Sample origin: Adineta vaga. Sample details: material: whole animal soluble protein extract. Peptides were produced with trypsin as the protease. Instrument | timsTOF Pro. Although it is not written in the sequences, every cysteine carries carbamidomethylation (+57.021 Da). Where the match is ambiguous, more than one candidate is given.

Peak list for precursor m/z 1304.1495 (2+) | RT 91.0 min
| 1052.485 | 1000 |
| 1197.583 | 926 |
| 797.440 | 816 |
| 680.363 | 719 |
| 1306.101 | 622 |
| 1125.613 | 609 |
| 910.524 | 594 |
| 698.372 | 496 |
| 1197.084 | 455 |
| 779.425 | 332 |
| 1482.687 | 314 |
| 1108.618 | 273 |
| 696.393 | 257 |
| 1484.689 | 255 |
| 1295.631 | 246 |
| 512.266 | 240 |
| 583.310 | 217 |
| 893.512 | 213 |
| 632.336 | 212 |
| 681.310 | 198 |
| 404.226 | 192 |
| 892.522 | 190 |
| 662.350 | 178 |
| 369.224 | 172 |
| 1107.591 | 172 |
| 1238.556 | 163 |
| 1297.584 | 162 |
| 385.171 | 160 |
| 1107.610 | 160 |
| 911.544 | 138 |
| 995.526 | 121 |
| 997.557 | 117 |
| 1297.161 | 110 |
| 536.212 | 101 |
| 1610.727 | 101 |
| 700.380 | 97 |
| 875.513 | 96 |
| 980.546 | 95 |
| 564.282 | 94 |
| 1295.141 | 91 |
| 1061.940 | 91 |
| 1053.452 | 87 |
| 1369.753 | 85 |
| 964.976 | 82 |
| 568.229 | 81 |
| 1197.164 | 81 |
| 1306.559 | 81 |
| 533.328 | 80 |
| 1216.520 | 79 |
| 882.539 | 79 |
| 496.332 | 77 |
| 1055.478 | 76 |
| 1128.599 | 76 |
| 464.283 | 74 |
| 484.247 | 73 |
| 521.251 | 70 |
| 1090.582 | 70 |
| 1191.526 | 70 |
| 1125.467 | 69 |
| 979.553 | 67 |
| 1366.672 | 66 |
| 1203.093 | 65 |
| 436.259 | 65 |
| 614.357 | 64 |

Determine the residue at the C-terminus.
Arginine [R].

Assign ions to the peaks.
404.226: y3 +QTR | 632.336: y5 +LD | 1052.485: y8 +PCY | 1238.556: y9 +W | 1482.687: y11 +PF | 1610.727: y12 +Q | 1197.084: y20++ | 512.266: b5 | 698.372: b7 +SV | 797.440: b8 +V | 910.524: b9 +I | 997.557: b10 +S | 1125.613: b11 +Q | 680.363: b7-H2O | 779.425: b8-H2O | 892.522: b9-H2O | 979.553: b10-H2O | 1107.610: b11-H2O | 1295.141: prec-H2O++ | 1295.631: prec-NH3++ | 385.171: int. PEAS | 583.310: int. PEASVV | 1197.583: y20++ isotope

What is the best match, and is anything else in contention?
TLPEASVVISQPFWPCYLDQTR
Est. probability: 0.99

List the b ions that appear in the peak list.
b5, b7, b8, b9, b10 and b11.